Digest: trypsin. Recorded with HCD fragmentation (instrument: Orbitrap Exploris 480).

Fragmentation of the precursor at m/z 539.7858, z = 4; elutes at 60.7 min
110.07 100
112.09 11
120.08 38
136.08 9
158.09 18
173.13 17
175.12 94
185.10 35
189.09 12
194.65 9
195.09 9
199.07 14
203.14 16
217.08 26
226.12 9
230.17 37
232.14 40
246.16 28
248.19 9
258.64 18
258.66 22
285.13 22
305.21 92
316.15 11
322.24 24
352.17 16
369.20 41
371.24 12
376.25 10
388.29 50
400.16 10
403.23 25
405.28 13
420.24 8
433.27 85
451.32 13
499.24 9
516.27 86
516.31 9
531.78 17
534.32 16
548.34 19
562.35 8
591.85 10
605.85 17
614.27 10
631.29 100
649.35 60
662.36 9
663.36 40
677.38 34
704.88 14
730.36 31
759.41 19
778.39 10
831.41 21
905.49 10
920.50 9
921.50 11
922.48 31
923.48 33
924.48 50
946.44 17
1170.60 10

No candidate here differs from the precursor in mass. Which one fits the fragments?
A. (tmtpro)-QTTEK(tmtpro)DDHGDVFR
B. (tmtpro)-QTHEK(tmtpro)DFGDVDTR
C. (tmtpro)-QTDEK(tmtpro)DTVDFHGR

(C)
b and y ions matched: 4 for A, 3 for B and 17 for C.

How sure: 0.99
Fragment assignments:
110.07: immonium H
631.29: y5
175.12: y1
305.21: cleaved tag
516.27: y4
433.27: b1
649.35: b3
369.20: y3
232.14: y2
663.36: b6 2+
120.08: immonium F
185.10: y3 2+
677.38: internal-DEK(tmtpro)
730.36: y6
217.08: internal-TD
285.13: internal-FH
831.41: y7
548.34: internal-K(tmtpro)D
158.09: y1-NH3
258.64: y4 2+
605.85: b5 2+
946.44: y8
534.32: b2
352.17: y3-NH3
199.07: internal-TD-H2O
704.88: b7-H2O 2+
405.28: a1
189.09: internal-TD-CO
112.09: immonium R-NH3
316.15: y5 2+
400.16: internal-DFH
778.39: b4
614.27: y5-NH3
499.24: y4-NH3
195.09: internal-HG
516.31: b2-H2O
562.35: internal-EK(tmtpro)